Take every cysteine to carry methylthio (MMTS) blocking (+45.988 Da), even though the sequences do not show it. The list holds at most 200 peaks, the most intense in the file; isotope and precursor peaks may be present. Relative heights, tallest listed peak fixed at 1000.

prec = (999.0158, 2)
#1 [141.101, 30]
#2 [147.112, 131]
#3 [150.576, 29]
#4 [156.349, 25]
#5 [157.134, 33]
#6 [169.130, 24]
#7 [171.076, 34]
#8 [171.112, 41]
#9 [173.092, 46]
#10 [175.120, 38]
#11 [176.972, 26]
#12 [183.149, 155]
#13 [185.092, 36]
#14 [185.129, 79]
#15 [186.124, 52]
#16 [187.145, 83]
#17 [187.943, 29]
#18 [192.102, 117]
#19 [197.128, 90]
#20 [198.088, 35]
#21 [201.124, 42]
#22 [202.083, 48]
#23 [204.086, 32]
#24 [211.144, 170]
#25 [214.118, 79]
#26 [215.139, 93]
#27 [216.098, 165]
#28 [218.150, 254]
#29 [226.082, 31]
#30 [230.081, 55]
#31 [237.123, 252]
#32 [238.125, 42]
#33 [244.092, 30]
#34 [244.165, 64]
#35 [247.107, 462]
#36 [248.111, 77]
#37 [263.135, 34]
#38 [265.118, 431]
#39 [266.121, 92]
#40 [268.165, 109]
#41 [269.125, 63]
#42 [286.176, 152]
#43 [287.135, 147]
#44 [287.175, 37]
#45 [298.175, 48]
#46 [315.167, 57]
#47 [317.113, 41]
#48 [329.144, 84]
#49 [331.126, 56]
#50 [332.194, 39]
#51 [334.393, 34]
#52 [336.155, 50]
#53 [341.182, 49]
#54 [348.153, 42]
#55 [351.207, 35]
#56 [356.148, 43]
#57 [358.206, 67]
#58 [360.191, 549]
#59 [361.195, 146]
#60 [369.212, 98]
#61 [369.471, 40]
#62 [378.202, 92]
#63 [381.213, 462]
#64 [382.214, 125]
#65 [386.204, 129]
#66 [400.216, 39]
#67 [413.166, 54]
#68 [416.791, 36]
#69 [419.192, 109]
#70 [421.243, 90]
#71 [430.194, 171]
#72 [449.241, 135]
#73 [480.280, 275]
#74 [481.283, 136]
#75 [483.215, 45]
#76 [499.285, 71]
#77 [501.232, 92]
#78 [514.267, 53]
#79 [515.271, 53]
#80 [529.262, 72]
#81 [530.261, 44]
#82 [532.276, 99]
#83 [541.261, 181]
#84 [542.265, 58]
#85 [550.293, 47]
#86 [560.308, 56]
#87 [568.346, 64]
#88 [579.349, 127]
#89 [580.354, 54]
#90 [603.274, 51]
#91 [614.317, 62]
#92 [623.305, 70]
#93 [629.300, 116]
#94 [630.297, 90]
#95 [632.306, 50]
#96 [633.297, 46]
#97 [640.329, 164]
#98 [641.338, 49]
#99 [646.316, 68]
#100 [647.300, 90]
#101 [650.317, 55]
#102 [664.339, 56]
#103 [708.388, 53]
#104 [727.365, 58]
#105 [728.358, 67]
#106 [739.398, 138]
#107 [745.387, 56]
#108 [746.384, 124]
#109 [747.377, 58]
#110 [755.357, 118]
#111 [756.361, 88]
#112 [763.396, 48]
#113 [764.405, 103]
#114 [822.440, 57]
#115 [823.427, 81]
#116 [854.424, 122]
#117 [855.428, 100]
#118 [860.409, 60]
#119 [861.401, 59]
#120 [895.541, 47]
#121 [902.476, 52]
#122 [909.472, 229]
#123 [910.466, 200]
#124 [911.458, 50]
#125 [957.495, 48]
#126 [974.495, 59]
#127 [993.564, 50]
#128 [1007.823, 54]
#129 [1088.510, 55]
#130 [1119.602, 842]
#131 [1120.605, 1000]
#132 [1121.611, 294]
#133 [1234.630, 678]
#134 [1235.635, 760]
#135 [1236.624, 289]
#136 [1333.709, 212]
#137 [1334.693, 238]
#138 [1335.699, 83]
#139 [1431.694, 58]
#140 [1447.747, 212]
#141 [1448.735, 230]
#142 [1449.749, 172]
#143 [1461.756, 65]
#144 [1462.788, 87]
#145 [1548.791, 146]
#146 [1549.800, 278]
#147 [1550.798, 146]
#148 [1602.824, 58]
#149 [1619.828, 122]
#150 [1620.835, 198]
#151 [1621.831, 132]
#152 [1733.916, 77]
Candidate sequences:
1. YTIATNVDPISNEVVYAK (0.99)
Modified residues: none | Chemical formula: C90H141N21O30 | Theoretical neutral mass: 1996.0153 Da | Mass error: +0.9 ppm | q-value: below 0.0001 | Measured neutral mass: 1996.017 Da | Stretches of unproven order: Y1-T2, P9-I10
Explained peaks: 147.112: y1 | 218.150: y2 | 381.213: y3 | 480.280: y4 | 579.349: y5 | 708.388: y6 | 822.440: y7 | 909.472: y8 | 1119.602: y10 | 560.308: y10²⁺ | 1234.630: y11 | 1333.709: y12 | 1447.747: y13 | 1548.791: y14 | 1619.828: y15 | 265.118: b2 | 378.202: b3 | 449.241: b4 | 550.293: b5 | 664.339: b6 | 763.396: b7 | 201.124: y2-NH3 | 1602.824: y15-NH3 | 247.107: b2-H2O | 360.191: b3-H2O | 532.276: b5-H2O | 646.316: b6-H2O | 647.300: b6-NH3 | 745.387: b7-H2O | 746.384: b7-NH3 | 860.409: b8-H2O | 861.401: b8-NH3 | 237.123: a2 | 421.243: a4 | 157.134: internal-IA-CO | 173.092: internal-AT | 183.149: internal-PI-CO | 185.129: internal-IA | 186.124: internal-NV-CO | 187.145: internal-TI-CO | 197.128: internal-TI-H2O | 198.088: internal-TN-H2O | 202.083: internal-SN | 211.144: internal-PI | 214.118: internal-NV | 215.139: internal-TI | 216.098: internal-TN | 226.082: internal-NE-H2O | 244.092: internal-NE | 268.165: internal-TIA-H2O | 269.125: internal-ATN-H2O | 286.176: internal-TIA | 287.135: internal-ATN | 298.175: internal-PIS | 315.167: internal-TNV | 329.144: internal-NVD | 331.126: internal-SNE | 386.204: internal-ATNV | 400.216: internal-IATN | 430.194: internal-TNVD | 541.261: internal-PISNE | 640.329: internal-PISNEV | 238.125: a2 13C | 248.111: b2-H2O 13C | 266.121: b2 13C | 361.195: b3-H2O 13C | 382.214: y3 13C | 481.283: y4 13C | 542.265: internal-PISNE 13C | 580.354: y5 13C | 641.338: internal-PISNEV 13C | 1120.605: y10 13C | 1121.611: y10 13C2 | 1235.635: y11 13C | 1620.835: y15 13C | 1621.831: y15 13C2

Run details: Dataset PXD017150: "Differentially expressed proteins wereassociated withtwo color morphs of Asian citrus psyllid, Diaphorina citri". The sample was taken from Diaphorina citri. Whole psyllids cryoground, TCA/acetone precipitation, urea/TEAB resuspension, DTT reduction, MMTS alkylation, trypsin digestion, MCX SPE cleanup; LC-MS/MS on a Q Exactive. Proteins were proteolysed with trypsin. Instrument: Q Exactive.